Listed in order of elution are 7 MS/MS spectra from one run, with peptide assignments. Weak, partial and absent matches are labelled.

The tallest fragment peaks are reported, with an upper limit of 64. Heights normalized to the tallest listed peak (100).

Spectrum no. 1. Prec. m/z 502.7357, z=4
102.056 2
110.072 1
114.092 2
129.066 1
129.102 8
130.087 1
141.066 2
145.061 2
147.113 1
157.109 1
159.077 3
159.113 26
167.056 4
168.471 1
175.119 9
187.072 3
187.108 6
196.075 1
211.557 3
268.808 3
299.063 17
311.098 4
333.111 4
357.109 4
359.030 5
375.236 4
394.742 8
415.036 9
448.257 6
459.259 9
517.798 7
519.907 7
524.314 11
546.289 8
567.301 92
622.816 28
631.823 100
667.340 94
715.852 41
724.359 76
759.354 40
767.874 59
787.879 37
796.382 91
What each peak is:
imm(E)	102.056
int GS	145.061
y1-H2O+	157.109
a2+	159.113
y1+	175.119
b2+	187.108
y3+	375.236
y6++	394.742
y7++	459.259
y9++	567.301
y10-H2O++	622.816
y10++	631.823
y11++	667.340
y12-NH3++	715.852
y12++	724.359
y13-NH3++	759.354
y13++	767.874
y14-NH3++	787.879
y14++	796.382
Suggested sequence: SVDN[Deamidated]GSNAESEERKESIR
Posterior probability: 85%
Error: -0.2 ppm | Measured neutral mass: 2006.914 Da | Order taken from the database: S1-V2, D3-N4, S10-E11, R13-E15, S16-I17

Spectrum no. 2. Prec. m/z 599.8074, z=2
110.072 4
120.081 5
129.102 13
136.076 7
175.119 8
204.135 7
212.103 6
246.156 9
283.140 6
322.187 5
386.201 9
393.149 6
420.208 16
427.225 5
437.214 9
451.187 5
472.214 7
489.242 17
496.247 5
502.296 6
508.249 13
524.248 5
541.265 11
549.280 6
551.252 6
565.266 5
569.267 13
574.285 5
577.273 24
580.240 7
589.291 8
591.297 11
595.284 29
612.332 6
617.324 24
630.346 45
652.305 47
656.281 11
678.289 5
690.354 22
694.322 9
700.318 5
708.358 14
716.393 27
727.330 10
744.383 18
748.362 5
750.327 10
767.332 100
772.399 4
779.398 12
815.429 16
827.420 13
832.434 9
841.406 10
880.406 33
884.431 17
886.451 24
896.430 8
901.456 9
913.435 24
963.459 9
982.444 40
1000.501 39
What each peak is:
y1-H2O+	129.102
y2+	204.135
int PNA	283.140
y4+	420.208
b5-H2O+	437.214
y11++	549.280
b6-H2O+	551.252
b6+	569.267
p-NH3++	591.297
y6-H2O+	612.332
y6+	630.346
y7+	744.383
b8+	779.398
y8+	815.429
y9+	886.451
y10+	1000.501
Suggested sequence: TPNAANPITDGK
Posterior probability: 75%
Measured neutral mass: 1197.600 Da

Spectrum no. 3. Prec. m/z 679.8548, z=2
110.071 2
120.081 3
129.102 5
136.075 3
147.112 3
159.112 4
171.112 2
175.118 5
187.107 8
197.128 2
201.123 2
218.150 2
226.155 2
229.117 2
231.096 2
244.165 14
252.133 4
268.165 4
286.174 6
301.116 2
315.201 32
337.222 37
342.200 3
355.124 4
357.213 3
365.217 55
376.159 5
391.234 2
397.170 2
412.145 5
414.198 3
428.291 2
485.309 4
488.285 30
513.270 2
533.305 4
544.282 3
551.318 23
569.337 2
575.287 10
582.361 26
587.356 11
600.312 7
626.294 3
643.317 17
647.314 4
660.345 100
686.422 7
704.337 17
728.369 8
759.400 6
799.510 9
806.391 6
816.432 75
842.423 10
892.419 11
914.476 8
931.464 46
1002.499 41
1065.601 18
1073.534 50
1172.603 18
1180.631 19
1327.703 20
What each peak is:
imm(F)	120.081
y1-H2O+	129.102
y1+	147.112
y2-H2O+	226.155
a2+	231.096
y2+	244.165
b3-H2O+	355.124
y3+	391.234
b4-H2O+	412.145
y4+	488.285
y5+	587.356
y6+	686.422
y7+	799.510
Suggested sequence: EENGEIVVPFPK isolated at M+1
Posterior probability: 90%
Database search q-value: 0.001 | Measured neutral mass: 1357.695 Da (M+1 peak) | Order taken from the database: E1-E5

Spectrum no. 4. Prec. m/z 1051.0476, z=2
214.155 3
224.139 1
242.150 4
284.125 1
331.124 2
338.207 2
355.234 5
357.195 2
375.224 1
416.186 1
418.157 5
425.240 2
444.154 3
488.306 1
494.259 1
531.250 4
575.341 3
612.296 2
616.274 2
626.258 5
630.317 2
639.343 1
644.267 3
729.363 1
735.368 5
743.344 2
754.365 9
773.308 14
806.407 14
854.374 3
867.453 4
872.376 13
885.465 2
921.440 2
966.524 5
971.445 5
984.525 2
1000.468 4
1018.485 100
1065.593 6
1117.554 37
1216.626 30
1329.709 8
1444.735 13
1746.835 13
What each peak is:
a2+	214.155
b2-H2O+	224.139
b2+	242.150
int PDA	284.125
int SQD	331.124
b3-NH3+	338.207
b3+	355.234
y3+	375.224
int SSQD	418.157
b4-NH3+	425.240
int PDAC[Carbamidomethyl]	444.154
y4+	488.306
y5+	575.341
b6-H2O+	639.343
int PDAC[Carbamidomethyl]SI	644.267
y6+	735.368
b7-H2O+	754.365
y7+	806.407
b8-H2O+	867.453
b8+	885.465
y8+	921.440
b9-H2O+	966.524
b9+	984.525
y9-H2O+	1000.468
y9+	1018.485
b10-H2O+	1065.593
y10+	1117.554
y11+	1216.626
y12+	1329.709
y13+	1444.735
Suggested sequence: QLISSQDIVVPDAC[Carbamidomethyl]SIEVK
Posterior probability: 75%
Measured neutral mass: 2100.081 Da

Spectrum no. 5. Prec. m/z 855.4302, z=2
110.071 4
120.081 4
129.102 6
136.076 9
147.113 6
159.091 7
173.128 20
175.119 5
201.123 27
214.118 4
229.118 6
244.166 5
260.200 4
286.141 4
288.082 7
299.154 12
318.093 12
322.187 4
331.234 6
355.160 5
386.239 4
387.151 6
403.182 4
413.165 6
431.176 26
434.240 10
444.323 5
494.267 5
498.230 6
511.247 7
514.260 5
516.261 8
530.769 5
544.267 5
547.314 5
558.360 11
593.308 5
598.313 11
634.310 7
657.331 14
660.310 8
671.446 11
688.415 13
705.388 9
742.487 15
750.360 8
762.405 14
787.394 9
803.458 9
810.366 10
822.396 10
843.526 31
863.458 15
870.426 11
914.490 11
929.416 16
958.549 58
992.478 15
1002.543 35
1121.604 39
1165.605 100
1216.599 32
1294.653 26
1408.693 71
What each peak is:
y1-H2O+	129.102
imm(Y)	136.076
y1+	147.113
a2+	173.128
b2+	201.123
y2+	260.200
int SDD	318.093
a4+	403.182
b4-H2O+	413.165
b4+	431.176
b5+	544.267
y6+	688.415
y7+	803.458
y8-NH3+	914.490
y9+	1002.543
y10+	1165.605
Suggested sequence: LSDDIYAQDSIDLLK isolated at M+1
Posterior probability: 99%
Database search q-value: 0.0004 | Measured neutral mass: 1708.846 Da (M+1 peak) | Order taken from the database: L1-S2, A7-Q8, S10-L13

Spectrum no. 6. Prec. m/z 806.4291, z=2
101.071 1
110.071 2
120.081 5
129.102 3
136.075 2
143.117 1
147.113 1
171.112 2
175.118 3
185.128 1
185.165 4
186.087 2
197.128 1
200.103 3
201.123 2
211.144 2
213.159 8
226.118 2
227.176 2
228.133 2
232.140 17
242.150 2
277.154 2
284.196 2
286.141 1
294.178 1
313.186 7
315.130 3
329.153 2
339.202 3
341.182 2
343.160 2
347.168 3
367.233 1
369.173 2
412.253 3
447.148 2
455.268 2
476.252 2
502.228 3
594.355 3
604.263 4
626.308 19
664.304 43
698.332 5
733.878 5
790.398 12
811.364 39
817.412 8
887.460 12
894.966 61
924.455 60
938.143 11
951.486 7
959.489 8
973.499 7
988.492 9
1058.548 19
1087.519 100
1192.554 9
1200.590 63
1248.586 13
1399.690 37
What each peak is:
imm(Q)	101.071
imm(F)	120.081
imm(Y)	136.075
y1+	175.118
int LA	185.128
a2+	185.165
int AQ	200.103
b2+	213.159
y2+	232.140
int QL	242.150
int LY	277.154
b3+	284.196
int LAQ	313.186
y3-H2O+	329.153
y3+	347.168
b4+	412.253
int AQLY	476.252
y6+	664.304
y7+	811.364
y8+	924.455
y9+	1087.519
y10+	1200.590
y12+	1399.690
Suggested sequence: VLAQLYLFPYGN[Deamidated]GR
Posterior probability: 98%
Error: -1.3 ppm | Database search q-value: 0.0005 | Measured neutral mass: 1610.844 Da | Order taken from the database: V1-L2, P9-G11

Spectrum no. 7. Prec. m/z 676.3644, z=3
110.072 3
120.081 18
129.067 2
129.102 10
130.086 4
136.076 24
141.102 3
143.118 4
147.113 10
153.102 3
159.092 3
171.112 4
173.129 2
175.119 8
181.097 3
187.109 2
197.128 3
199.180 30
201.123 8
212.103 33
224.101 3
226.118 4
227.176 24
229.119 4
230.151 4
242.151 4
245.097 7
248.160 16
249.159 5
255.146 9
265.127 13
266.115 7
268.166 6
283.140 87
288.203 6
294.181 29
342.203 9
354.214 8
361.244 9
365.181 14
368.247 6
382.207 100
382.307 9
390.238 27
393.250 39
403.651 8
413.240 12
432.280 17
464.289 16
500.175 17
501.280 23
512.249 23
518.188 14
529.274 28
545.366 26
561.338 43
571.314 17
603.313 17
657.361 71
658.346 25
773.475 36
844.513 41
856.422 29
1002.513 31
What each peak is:
y1-H2O+	129.102
y1-NH3+	130.086
imm(Y)	136.076
y1+	147.113
a2+	199.180
b2+	227.176
y2-H2O+	230.151
y2+	248.160
int DLL	342.203
y3+	361.244
b3+	390.238
int ADLL	413.240
y4+	432.280
int PM[Oxidation]N[Deamidated]GT	518.188
y5+	545.366
y7+	773.475
y8+	844.513
Suggested sequence: LIYLPM[Oxidation]N[Deamidated]GTYADLLALTK
Posterior probability: 85%
Error: +0.8 ppm | Measured neutral mass: 2026.071 Da | Order taken from the database: L4-Y10, D12-L13

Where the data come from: Source organism: Polytomella sp. SAG 198.80. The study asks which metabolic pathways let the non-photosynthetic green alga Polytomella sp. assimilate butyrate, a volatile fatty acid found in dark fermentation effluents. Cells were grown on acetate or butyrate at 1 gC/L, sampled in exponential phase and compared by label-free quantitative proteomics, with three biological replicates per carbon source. Total cell proteins stacked in 12% SDS-PAGE, in-gel trypsin digestion; nanoLC-MS/MS on Ultimate 3000 RSLCnano with C18 column (80 min gradient) and Q Exactive HF; label-free MS1 quantification. The sample: strain: SAG 198.80; material: cells; medium: HBP medium with butyrate (1 gC/L); time: exponential growth phase. Peptides were generated by digestion with trypsin. What were the spectra measured on? Q Exactive HF.